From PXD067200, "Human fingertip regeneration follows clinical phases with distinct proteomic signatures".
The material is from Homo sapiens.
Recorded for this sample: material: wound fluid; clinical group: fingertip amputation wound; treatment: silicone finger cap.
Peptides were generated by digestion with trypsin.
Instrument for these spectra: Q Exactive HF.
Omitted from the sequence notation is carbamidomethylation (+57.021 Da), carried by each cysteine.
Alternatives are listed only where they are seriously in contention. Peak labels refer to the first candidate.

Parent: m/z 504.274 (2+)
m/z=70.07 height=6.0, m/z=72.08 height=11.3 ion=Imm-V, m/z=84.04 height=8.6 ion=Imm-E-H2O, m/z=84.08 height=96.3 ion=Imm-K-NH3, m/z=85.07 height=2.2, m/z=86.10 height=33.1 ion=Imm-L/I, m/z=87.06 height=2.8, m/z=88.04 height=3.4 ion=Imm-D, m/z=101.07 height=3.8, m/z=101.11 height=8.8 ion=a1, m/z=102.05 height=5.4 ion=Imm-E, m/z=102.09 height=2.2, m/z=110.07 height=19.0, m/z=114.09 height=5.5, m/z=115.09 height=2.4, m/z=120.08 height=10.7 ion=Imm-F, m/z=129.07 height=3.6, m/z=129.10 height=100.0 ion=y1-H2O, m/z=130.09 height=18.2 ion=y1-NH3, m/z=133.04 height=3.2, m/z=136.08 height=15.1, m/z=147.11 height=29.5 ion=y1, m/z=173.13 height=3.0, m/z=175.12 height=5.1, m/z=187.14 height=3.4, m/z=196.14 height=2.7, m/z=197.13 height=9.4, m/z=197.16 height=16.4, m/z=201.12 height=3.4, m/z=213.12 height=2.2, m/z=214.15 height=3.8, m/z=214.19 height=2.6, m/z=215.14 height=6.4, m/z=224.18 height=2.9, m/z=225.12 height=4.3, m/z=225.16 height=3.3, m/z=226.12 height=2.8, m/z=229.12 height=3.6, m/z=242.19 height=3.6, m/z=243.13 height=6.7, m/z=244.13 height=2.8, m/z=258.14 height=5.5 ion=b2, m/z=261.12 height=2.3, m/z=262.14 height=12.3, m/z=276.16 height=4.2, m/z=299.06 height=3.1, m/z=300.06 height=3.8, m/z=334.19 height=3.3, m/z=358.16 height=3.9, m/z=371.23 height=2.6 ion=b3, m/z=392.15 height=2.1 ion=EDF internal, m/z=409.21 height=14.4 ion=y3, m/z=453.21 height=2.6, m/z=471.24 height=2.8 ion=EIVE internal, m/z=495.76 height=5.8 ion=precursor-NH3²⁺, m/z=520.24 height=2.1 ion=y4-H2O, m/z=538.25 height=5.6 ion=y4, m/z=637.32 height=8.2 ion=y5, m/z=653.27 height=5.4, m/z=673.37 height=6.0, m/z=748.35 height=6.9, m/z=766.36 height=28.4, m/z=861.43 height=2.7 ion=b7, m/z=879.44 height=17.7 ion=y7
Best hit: KEIVEDFK
P(correct): 0.55
Not ruled out: KEIVEFDK (confidence 0.35)
The peaks leave doubt about the order of one residue pair.
Observed mass: 1006.533 Da